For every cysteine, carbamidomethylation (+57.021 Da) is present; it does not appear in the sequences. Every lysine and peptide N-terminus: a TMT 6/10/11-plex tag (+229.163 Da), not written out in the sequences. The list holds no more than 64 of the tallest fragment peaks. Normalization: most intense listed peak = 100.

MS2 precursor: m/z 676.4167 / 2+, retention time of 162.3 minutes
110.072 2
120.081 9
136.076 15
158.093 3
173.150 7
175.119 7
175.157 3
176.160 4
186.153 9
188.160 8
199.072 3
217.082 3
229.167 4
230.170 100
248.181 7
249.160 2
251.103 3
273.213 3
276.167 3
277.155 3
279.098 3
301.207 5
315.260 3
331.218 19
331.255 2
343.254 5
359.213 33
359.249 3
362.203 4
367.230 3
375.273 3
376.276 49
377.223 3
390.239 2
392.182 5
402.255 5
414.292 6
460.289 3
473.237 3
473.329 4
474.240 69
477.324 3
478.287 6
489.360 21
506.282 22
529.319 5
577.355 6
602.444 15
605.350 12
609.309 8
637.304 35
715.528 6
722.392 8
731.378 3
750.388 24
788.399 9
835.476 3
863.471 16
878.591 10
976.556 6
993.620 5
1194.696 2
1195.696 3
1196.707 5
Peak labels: y1 at 376.276, y2 at 489.360, y3 at 602.444, y4 at 715.528, y5 at 878.591, y6 at 993.620, b1 at 359.213, b2 at 474.240, b3 at 637.304, b4 at 750.388, b5 at 863.471, b6 at 976.556, y1-NH3 at 359.249, a1 at 331.218, a3 at 609.309, a4 at 722.392, a5 at 835.476, internal-YL-CO at 249.160, internal-DY-CO at 251.103, internal-YL at 277.155, internal-DY at 279.098, internal-YLL at 390.239, internal-DYL at 392.182, Y immonium at 136.076, intact tag at 230.170
Match: EDYLLLK - 99%
Mods: only the fixed ones
Formula: C58[13C]8H108N10[15N]2O17
Theoretical neutral mass: 1350.8164 Da
Error: +1.8 ppm
Cleavages seen: 6 of 6
Protein's organism: Emiliania huxleyi
Order taken from the database: none

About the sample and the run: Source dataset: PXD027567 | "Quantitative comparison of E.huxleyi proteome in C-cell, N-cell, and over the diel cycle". Source organism: Emiliania huxleyi. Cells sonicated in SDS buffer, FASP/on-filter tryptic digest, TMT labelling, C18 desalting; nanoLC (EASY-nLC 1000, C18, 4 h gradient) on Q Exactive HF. The peptides come from proteins digested with trypsin. Data were collected with HCD fragmentation on Q Exactive HF.